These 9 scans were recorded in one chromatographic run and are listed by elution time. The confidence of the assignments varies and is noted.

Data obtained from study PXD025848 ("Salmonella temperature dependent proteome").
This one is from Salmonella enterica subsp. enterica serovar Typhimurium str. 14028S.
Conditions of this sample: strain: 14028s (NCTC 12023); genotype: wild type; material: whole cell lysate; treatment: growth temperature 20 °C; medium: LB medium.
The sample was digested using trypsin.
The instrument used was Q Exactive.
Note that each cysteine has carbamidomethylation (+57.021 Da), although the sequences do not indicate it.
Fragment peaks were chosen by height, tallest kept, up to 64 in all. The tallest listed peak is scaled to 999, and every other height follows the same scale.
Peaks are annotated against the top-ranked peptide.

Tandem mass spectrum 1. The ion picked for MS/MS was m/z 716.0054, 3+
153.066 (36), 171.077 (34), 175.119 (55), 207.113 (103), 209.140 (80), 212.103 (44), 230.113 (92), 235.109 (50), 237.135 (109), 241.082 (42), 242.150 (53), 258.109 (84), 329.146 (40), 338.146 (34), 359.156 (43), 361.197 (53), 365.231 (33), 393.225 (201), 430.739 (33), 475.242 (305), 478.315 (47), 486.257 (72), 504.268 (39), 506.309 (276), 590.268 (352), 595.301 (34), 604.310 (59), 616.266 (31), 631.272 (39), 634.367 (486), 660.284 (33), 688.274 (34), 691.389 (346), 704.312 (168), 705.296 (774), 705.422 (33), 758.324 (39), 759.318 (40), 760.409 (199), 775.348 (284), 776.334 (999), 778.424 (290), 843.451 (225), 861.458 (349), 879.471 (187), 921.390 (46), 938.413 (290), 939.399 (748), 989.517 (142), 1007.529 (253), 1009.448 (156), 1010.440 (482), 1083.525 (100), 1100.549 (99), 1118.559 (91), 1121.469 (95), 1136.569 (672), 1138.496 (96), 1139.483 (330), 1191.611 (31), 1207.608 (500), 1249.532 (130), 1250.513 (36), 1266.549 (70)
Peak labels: 776.334 y6; 705.296 y5; 939.399 y7; 1136.569 b11; 1207.608 b12; 634.367 b6; 1010.440 y8; 590.268 y4; 861.458 b9-H2O; 691.389 b7; 1139.483 y9; 475.242 y3; 778.424 b8; 506.309 b5; 1007.529 b10; 393.225 b4; 760.409 b8-H2O; 879.471 b9; 989.517 b10-H2O; 1249.532 y10-H2O; 237.135 b2; 207.113 int. AY-CO; 1121.469 y9-H2O; 230.113 int. TQ; 1118.559 b11-H2O; 258.109 int. QE; 209.140 a2; 604.310 b12++; 175.119 y1; 242.150 int. LQ; 361.197 y2; 235.109 int. AY; 478.315 a5; 921.390 y7-H2O; 212.103 int. TQ-H2O; 359.156 int. TQE; 329.146 int. QEA; 504.268 b10++; 758.324 y6-H2O; 1250.513 y10-NH3; 688.274 y5-NH3; 595.301 b12-H2O++; 365.231 a4
First choice: HVGVLQGSTQEAYAN(+0.98)DNWR
Confidence: almost certain
PTMs: deamidation on N15
Intensity explained: 83%
Measured neutral mass: 2144.994 Da
Residues whose order the peaks leave open: H1-V2, G3-V4

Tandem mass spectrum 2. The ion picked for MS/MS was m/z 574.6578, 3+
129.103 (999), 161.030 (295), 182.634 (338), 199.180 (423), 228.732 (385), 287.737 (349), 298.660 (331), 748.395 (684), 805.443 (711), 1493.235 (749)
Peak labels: 748.395 y13++
First choice: KPASVIIM(+15.99)DEHPIVR selected as M+1
Confidence: about even
Measured neutral mass: 1720.952 Da (M+1 peak)

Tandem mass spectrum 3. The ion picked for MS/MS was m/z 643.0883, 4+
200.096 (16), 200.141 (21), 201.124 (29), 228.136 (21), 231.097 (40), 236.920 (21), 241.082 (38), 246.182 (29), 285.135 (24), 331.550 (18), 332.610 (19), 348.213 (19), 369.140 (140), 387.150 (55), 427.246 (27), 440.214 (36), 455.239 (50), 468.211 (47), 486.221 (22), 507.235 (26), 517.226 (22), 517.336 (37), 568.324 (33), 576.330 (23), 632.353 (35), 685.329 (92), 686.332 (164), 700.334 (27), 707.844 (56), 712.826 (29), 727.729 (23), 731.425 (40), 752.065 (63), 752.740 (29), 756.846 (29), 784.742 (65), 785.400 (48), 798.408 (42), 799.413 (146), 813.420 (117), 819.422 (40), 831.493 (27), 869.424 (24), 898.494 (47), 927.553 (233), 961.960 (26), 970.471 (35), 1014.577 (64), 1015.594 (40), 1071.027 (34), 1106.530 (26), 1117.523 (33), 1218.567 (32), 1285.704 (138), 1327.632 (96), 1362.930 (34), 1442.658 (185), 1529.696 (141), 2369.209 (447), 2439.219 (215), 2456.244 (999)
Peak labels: 2456.244 y23; 2369.209 y22; 927.553 y9; 2439.219 y23-NH3; 1014.577 y10; 752.065 y21+++; 731.425 y7; 819.422 y23+++; 517.336 y5; 632.353 y6; 201.124 b2; 246.182 y2; 576.330 y11++
First choice: ISN(+0.98)GEGVERVFQTHSPVVDSIAVK
Confidence: highly likely
PTMs: deamidation on N3
Intensity explained: 48%
Taxon: Salmonella typhimurium
Measured neutral mass: 2568.324 Da
Residues whose order the peaks leave open: G4-T13, P16-V17, S20-A22, V23-K24

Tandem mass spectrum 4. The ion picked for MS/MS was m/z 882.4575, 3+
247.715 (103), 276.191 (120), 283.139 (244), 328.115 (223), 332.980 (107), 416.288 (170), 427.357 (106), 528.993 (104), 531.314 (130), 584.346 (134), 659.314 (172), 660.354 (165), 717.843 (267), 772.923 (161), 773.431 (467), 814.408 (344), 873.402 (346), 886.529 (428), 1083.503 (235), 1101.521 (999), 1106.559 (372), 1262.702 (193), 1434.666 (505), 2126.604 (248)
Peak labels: 1101.521 b11; 886.529 y8; 814.408 b8; 283.139 int. PGQ; 1083.503 b11-H2O; 1262.702 y11; 659.314 int. PGQYNV; 416.288 y4; 660.354 y6; 772.923 y14++; 531.314 y5
First choice: RGSVAIDDEGTPGQYNVLIEN(+0.98)GVLK
Confidence: highly likely
PTMs: deamidation on N21
Intensity explained: 51%
Measured neutral mass: 2644.351 Da
Residues whose order the peaks leave open: R1-D8, E9-T11, P12-Q14, Y15-V17, G22-K25

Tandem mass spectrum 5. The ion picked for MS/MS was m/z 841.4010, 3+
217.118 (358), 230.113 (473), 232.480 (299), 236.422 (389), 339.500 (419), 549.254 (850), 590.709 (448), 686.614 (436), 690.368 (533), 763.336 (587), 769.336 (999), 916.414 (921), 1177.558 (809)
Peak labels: 769.336 y7; 916.414 y8; 549.254 y5; 1177.558 b10; 230.113 int. TQ
First choice: ISQEHPGWEIVTTQFGYN(+0.98)DATK
Confidence: about even
Measured neutral mass: 2521.181 Da

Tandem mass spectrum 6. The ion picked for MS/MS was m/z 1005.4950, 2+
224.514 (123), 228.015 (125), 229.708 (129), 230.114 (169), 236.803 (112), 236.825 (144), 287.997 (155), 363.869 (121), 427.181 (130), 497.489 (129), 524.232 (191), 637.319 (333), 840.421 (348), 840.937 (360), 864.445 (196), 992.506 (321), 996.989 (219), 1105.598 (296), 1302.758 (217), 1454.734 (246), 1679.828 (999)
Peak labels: 1679.828 y14; 840.421 y14++; 637.319 y5; 992.506 y8; 1105.598 y9; 996.989 parent-NH3++; 864.445 y7; 524.232 y4; 230.114 b2
First choice: QTTPEGYQLQQVLMMSR
Confidence: highly likely
PTMs: none
Intensity explained: 61%
Measured neutral mass: 2008.975 Da
Residues whose order the peaks leave open: Q1-T2, P4-Q8, Q11-V12, M14-R17

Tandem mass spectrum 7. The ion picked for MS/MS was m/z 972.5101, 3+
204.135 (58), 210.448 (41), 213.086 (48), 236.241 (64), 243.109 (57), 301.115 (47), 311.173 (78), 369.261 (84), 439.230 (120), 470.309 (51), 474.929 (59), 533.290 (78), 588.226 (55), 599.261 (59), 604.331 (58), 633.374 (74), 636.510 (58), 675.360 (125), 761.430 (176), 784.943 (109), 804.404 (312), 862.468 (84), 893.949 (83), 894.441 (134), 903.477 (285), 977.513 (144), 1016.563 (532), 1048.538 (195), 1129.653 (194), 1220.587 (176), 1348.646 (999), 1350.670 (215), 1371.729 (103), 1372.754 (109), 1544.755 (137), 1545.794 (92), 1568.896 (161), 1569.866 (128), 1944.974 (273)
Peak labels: 1348.646 b12; 1016.563 y10; 804.404 y8; 903.477 y9; 1048.538 b9; 1129.653 y11; 761.430 b6; 1220.587 b11; 977.513 b8; 1544.755 b14; 675.360 y7; 439.230 int. QPVN; 1371.729 y13; 862.468 b7; 369.261 b3; 893.949 b16++; 311.173 int. PVN; 533.290 y5; 633.374 b5; 604.331 y6; 204.135 y2; 243.109 int. NQ; 470.309 b4; 301.115 int. N(+0.98)GQ
First choice: RLVTYQTDAN(+0.98)GQPVNQILVEAATDIGK
Confidence: highly likely
PTMs: deamidation on N10
Intensity explained: 73%
Measured neutral mass: 2914.508 Da
Residues whose order the peaks leave open: R1-V3, N10-G11, P13-V14, N15-Q16, T23-I25, G26-K27

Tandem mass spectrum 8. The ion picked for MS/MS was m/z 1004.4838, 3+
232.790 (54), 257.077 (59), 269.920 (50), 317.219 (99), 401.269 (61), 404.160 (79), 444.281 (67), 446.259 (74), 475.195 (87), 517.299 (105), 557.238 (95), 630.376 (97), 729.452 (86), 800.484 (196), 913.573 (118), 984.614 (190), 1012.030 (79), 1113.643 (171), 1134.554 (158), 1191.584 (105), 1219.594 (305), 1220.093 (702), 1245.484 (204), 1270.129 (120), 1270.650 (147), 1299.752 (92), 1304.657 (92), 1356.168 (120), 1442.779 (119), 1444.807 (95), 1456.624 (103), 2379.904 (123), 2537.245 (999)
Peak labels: 2537.245 y26; 1220.093 y25++ isotope; 1219.594 y25++; 1245.484 b13; 800.484 y8; 984.614 y10; 1113.643 y11; 1442.779 y15; 913.573 y9; 517.299 y5; 317.219 y3; 630.376 y6; 557.238 b6-NH3; 1304.657 y27++; 475.195 b5; 729.452 y7; 404.160 b4; 446.259 y4
First choice: GMNTAVGDEGGYAPNLGSNAEALAVIAEAVK + a sodium ion in place of a proton (+21.982 Da) (site open)
Confidence: about even
Measured neutral mass: 3010.430 Da

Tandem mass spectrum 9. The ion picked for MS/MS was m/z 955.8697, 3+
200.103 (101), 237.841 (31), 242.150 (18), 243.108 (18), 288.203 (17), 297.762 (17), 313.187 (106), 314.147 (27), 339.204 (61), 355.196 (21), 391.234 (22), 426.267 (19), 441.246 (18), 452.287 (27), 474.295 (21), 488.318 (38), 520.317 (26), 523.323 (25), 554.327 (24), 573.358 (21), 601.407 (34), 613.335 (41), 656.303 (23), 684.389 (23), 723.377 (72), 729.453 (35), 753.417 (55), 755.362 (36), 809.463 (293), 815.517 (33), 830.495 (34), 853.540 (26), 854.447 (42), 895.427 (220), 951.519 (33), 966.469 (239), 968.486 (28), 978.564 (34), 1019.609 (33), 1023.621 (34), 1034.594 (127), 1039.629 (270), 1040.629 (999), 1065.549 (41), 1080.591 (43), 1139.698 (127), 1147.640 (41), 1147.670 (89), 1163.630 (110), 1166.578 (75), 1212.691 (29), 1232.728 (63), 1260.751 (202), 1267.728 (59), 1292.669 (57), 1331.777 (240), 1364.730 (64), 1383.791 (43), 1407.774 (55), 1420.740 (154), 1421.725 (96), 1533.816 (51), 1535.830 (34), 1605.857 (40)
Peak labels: 809.463 b8; 1331.777 b13; 1260.751 b12; 1420.740 y14; 1034.594 y10; 1163.630 y11; 313.187 int. QLA; 1147.670 b11; 339.204 int. PLQ; 1292.669 y12; 1533.816 y15; 613.335 b6; 729.453 y7; 830.495 y8; 1019.609 b10; 452.287 int. PLQL; 523.323 int. PLQLA; 474.295 y4; 573.358 y5; 243.108 int. GAN; 242.150 int. LGA
First choice: TRLGANPVPLQLAIGAEEGFTGVVDLVK selected as M+1
Confidence: almost certain
PTMs: none
Intensity explained: 34%
Measured neutral mass: 2864.587 Da (M+1 peak)
Residues whose order the peaks leave open: T1-N6, P7-V8, P9-L10, G15-A16, G19-F20, G22-V23, D25-K28